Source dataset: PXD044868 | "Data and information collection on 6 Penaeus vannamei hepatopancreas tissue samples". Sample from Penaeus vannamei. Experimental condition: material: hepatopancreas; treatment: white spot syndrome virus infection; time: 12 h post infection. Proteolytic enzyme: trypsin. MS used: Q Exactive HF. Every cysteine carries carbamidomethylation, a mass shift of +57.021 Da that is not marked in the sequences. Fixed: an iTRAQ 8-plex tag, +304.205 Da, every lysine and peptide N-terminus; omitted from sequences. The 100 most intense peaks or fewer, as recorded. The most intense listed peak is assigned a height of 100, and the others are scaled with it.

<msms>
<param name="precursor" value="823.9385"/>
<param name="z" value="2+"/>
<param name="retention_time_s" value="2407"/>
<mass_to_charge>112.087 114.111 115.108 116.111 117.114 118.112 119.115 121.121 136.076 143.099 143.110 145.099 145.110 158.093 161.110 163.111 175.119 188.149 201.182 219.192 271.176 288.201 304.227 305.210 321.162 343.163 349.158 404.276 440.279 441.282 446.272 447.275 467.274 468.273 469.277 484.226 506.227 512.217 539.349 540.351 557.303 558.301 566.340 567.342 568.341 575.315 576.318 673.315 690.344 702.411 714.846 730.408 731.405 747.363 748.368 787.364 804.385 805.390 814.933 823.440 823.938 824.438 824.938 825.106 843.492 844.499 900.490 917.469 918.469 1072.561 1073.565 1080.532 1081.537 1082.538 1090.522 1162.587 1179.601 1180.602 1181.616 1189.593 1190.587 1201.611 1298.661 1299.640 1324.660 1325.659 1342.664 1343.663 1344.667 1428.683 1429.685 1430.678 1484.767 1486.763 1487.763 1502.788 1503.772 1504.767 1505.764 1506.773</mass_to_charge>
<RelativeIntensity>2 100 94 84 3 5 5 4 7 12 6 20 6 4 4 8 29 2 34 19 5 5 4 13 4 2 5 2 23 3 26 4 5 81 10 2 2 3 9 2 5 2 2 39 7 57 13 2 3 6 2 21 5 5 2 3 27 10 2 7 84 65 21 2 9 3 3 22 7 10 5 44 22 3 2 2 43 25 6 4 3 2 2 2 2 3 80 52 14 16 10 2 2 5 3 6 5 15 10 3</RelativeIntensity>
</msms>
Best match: YVYLGGDEGTLR
Probability: 0.99
PTMs: only the fixed ones; Elemental formula: C67[13C]7H115N18[15N]O23; Precursor error: +0.4 ppm; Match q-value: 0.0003; Residues the ladder does not order: G9-T10
Ion assignments: R-17 immonium = 112.09, reporter ion = 114.11, reporter ion = 115.11, reporter ion = 116.11, reporter ion = 117.11, reporter ion = 118.11, reporter ion = 119.12, reporter ion = 121.12, Y immonium = 136.08, y(1)-17 = 158.09, y(1) = 175.12, y(2)-17 = 271.18, y(2) = 288.20, int(LGGD) = 343.16, a(1) = 440.28, a(1) 13C = 441.28, y(4) = 446.27, y(4) 13C = 447.28, b(1) = 468.27, b(1) 13C = 469.28, a(2) = 539.35, a(2) 13C = 540.35, y(5)-18 = 557.30, b(2) = 567.34, b(2) 13C = 568.34, y(5) = 575.32, y(5) 13C = 576.32, y(6)-17 = 673.32, y(6) = 690.34, a(3) = 702.41, b(3) = 730.41, b(3) 13C = 731.41, y(7) = 747.36, y(7) 13C = 748.37, y(8)-17 = 787.36, y(8) = 804.39, y(8) 13C = 805.39, precursor-18^2 = 814.93, precursor^2 = 823.94, precursor^2 13C = 824.44, precursor^2 13C2 = 824.94, b(4) = 843.49, b(4) 13C = 844.50, y(9) = 917.47, y(9) 13C = 918.47, b(7) = 1072.56, b(7) 13C = 1073.57, y(10) = 1080.53, y(10) 13C = 1081.54, y(10) 13C2 = 1082.54, y(11) = 1179.60, y(11) 13C = 1180.60, b(8) = 1201.61